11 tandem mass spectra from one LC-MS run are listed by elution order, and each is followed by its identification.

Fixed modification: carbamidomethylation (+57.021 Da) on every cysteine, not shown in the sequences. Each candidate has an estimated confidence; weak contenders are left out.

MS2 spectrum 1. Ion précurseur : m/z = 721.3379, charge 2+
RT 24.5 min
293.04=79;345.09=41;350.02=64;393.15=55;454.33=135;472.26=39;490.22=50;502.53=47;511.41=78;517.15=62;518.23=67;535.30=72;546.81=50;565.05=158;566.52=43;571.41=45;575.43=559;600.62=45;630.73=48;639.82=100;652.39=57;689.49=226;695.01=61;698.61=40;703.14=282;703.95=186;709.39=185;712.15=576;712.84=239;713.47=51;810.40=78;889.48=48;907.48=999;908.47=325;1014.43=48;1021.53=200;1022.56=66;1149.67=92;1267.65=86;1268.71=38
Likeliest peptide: YEGANPTGSFKDR
P(correct): 99%
Elemental formula: C62H92N18O22 | Precursor error: -1.5 ppm | Explained intensity: 74% | Organism: Staphylococcus aureus
Fragment matches: 565.05: y4; 652.39: y5; 709.39: y6; 810.40: y7; 907.48: y8; 454.33: y8^2; 1021.53: y9; 511.41: y9^2; 546.81: y10^2; 1149.67: y11; 575.43: y11^2; 639.82: y12^2; 293.04: b2; 350.02: b3; 535.30: b5; 1267.65: b12; 889.48: y8-18; 517.15: b5-18; 518.23: b5-17; 393.15: a4; 712.15: p-18^2; 908.47: y8 iso1; 1022.56: y9 iso1; 1268.71: b12 iso1

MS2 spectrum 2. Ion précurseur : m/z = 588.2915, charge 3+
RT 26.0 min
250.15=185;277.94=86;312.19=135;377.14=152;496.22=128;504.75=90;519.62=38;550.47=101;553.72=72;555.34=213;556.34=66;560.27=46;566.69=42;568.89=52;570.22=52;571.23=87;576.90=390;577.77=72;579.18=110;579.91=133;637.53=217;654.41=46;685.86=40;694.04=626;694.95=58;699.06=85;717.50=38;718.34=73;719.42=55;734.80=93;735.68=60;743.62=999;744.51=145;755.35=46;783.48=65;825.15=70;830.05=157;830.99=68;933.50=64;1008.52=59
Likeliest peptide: NYVLHQPQEVQDHR
P(correct): 99%
Elemental formula: C76H115N25O24 | Precursor error: -1.1 ppm | Explained intensity: 60% | Organism: Staphylococcus aureus
Fragment matches: 312.19: y2; 654.41: y5; 783.48: y6; 1008.52: y8; 504.75: y8^2; 568.89: y9^2; 637.53: y10^2; 694.04: y11^2; 743.62: y12^2; 825.15: y13^2; 550.47: y13^3; 377.14: b3; 755.35: b6; 717.50: b12-18^2; 250.15: a2; 277.94: b2 or y4^2; 555.34: y4 or b9^2

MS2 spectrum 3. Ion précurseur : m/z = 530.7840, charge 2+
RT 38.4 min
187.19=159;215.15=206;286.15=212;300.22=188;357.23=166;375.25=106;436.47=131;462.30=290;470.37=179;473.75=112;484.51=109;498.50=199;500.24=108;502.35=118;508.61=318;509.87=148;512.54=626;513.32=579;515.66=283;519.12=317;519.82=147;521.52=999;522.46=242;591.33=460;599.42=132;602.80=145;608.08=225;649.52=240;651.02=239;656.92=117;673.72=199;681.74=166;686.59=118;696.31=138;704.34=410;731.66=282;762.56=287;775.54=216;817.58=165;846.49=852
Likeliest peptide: TLAAIESAER
P(correct): 99%
Elemental formula: C44H77N13O17 | Precursor error: -2.4 ppm | Explained intensity: 42% | Organism: Staphylococcus aureus
Fragment matches: 375.25: y3; 462.30: y4; 591.33: y5; 704.34: y6; 775.54: y7; 846.49: y8; 215.15: b2; 357.23: b4; 470.37: b5; 599.42: b6; 187.19: a2; 286.15: b3 or y2-18; 521.52: p-18^2

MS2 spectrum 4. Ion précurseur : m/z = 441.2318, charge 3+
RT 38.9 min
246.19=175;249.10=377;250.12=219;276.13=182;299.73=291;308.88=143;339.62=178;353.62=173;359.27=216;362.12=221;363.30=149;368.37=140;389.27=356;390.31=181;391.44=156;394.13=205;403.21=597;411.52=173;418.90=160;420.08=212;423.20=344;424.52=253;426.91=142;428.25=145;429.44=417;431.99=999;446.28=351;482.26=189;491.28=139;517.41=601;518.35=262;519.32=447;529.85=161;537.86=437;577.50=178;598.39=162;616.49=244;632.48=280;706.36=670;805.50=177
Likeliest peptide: M(+15.99)DKESVVASLAR
P(correct): 99%
Elemental formula: C54H96N16O20S | Precursor error: +2.1 ppm | Explained intensity: 36%
Fragment matches: 246.19: y2; 359.27: y3; 446.28: y4; 517.41: y5; 616.49: y6; 308.88: y6^2; 706.36: b6; 353.62: b6^2; 805.50: b7; 403.21: b7^2; 482.26: b9^2; 598.39: y6-18; 518.35: y5 iso1

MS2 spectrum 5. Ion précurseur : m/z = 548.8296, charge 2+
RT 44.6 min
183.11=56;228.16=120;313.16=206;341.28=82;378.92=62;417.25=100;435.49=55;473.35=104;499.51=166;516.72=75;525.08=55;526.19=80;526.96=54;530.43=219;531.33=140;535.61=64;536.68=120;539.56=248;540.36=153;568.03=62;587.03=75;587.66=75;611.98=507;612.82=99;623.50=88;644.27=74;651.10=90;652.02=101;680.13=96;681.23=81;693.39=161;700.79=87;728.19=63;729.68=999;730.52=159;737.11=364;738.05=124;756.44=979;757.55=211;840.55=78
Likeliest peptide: VGALPWPTKK
P(correct): 90%
Elemental formula: C53H85N13O12 | Precursor error: +0.5 ppm | Explained intensity: 32% | Organism: Staphylococcus aureus
Fragment matches: 473.35: y4; 756.44: y6; 378.92: y6^2; 435.49: y7^2; 499.51: y9^2; 228.16: b3; 341.28: b4; 313.16: a4; 693.39: a7; 757.55: y6 iso1

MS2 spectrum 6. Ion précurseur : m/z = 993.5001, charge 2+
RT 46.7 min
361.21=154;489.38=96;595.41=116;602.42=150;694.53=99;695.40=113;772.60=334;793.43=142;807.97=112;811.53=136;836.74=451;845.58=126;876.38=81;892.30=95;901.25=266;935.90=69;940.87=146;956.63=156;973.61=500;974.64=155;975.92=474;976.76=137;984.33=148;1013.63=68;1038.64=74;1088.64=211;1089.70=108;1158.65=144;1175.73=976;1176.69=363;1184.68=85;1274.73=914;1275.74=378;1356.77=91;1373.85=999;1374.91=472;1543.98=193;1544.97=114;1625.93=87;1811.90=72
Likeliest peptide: GQEGAGIVVSDQNELKGER
P(correct): 99%
Elemental formula: C81H136N26O32 | Precursor error: +2.1 ppm | Explained intensity: 86% | Organism: Staphylococcus aureus
Fragment matches: 361.21: y3; 489.38: y4; 602.42: y5; 845.58: y7; 973.61: y8; 1088.64: y9; 1175.73: y10; 1274.73: y11; 1373.85: y12; 1543.98: y14; 772.60: y14^2; 807.97: y15^2; 836.74: y16^2; 901.25: y17^2; 811.53: b9; 1013.63: b11; 1625.93: b16; 1811.90: b18; 1158.65: y10-17; 892.30: y17-18^2; 595.41: b7-18; 694.53: b8-18; 695.40: b8-17; 793.43: b9-18; 1356.77: y12-17 or a14; 974.64: y8 iso1; 1089.70: y9 iso1; 1176.69: y10 iso1; 1275.74: y11 iso1; 1374.91: y12 iso1; 1544.97: y14 iso1

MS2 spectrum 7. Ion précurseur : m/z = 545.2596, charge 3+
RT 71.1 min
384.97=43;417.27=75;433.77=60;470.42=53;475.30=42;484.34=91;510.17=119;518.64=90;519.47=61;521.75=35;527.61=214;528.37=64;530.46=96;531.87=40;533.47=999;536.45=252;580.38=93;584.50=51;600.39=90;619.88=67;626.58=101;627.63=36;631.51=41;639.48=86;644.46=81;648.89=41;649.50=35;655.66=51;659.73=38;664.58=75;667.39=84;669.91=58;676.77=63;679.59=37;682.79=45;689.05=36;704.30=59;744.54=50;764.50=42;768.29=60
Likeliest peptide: NHIWEDATSYVNGK
P(correct): 90%
Elemental formula: C72H104N20O24 | Precursor error: +2.3 ppm | Explained intensity: 45% | Organism: Staphylococcus aureus
Fragment matches: 417.27: y4; 580.38: y5; 667.39: y6; 768.29: y7; 484.34: b8^2; 527.61: b9^2; 600.39: b10-18^2; 533.47: y10-18^2 or b4-18

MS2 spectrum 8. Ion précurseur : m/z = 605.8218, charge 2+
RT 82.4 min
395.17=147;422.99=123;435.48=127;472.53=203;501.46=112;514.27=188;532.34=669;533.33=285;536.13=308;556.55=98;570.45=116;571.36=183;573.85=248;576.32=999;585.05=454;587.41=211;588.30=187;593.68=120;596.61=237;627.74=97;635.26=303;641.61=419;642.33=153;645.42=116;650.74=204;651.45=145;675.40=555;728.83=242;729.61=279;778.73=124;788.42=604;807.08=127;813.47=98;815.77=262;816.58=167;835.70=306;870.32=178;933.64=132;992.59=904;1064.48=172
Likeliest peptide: AM(+15.99)GFLVGQIMK
P(correct): 99%
Elemental formula: C54H91N13O14S2 | Precursor error: +3.4 ppm | Explained intensity: 40% | Organism: Staphylococcus aureus
Fragment matches: 576.32: y5; 675.40: y6; 788.42: y7; 992.59: y9; 570.45: y10^2; 422.99: b4; 536.13: b5; 635.26: b6; 1064.48: b10; 395.17: a4

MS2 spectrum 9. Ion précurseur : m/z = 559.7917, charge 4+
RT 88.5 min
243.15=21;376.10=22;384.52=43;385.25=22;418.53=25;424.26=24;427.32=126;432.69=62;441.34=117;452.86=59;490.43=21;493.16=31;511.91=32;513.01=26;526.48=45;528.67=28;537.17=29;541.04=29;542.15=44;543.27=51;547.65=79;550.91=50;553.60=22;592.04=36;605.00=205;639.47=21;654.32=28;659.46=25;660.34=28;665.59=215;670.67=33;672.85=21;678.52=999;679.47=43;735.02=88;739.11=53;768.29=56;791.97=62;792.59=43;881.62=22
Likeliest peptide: NKPEGQNIFDALSQYEVKR
P(correct): 90%
Elemental formula: C98H154N28O32 | Precursor error: +4.2 ppm | Explained intensity: 61% | Organism: Staphylococcus aureus
Fragment matches: 605.00: y10^2; 678.52: y11^2; 735.02: y12^2; 791.97: y13^2; 665.59: y17^3; 243.15: b2; 654.32: b6; 768.29: b7; 881.62: b8; 441.34: b8^2 or a4

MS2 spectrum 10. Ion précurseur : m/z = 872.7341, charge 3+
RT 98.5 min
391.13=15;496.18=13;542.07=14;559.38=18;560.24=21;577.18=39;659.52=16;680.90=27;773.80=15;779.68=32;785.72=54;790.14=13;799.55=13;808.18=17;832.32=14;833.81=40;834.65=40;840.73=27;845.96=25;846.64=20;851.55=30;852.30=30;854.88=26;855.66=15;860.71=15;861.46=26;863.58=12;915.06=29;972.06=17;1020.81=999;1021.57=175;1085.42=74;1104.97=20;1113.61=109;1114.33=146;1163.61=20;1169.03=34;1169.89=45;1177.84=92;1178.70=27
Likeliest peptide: DM(+15.99)QGEPNYSSQIAYEIDKEVQR
P(correct): 90%
Elemental formula: C110H170N30O42S | Precursor error: -0.2 ppm | Explained intensity: 62% | Organism: Staphylococcus aureus
Fragment matches: 915.06: y15^2; 1020.81: y17^2; 680.90: y17^3; 1085.42: y18^2; 1113.61: y19^2; 1177.84: y20^2; 785.72: y20^3; 834.65: y21^3; 577.18: b5; 560.24: b5-17

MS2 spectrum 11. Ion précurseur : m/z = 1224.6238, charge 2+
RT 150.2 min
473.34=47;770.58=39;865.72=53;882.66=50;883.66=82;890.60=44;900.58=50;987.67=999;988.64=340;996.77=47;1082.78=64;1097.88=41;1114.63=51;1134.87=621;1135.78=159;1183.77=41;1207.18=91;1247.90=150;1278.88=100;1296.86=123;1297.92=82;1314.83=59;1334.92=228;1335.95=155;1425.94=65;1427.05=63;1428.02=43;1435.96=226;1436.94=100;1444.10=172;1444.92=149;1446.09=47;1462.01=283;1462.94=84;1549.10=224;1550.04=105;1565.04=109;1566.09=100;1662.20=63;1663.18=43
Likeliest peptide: NNTDLTQILTSLFPCGSITGAPK
P(correct): 90%
Elemental formula: C106H174N28O36S | Precursor error: -1.5 ppm | Explained intensity: 82% | Organism: Staphylococcus aureus
Fragment matches: 473.34: y5; 890.60: y9; 987.67: y10; 1134.87: y11; 1247.90: y12; 1334.92: y13; 1435.96: y14; 1549.10: y15; 1662.20: y16; 900.58: b8; 1314.83: b12; 1462.01: b13; 770.58: b7-17; 882.66: b8-18; 883.66: b8-17; 996.77: b9-17; 1097.88: b10-17; 1183.77: b11-18; 1296.86: b12-18; 1444.10: b13-18; 988.64: y10 iso1; 1135.78: y11 iso1; 1335.95: y13 iso1; 1436.94: y14 iso1; 1462.94: b13 iso1; 1550.04: y15 iso1; 1663.18: y16 iso1

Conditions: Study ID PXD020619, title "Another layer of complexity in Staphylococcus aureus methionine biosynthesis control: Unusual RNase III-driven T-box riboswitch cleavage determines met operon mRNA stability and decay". The sample was sourced from Staphylococcus aureus subsp. aureus str. Newman. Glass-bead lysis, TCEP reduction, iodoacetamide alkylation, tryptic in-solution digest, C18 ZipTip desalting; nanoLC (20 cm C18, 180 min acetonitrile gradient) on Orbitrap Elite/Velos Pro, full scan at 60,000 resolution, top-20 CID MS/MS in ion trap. Sample details: strain: Newman; material: cells; medium: chemically defined medium without methionine; treatment: methionine addition after methionine deprivation; dose: 10 mM methionine; time: 60 min after methionine addition; method: Orbitrap Elite, label-free. The digestion used trypsin. For these spectra the fragmentation method was CID. The fragment scans are low resolution (about ±0.5 m/z).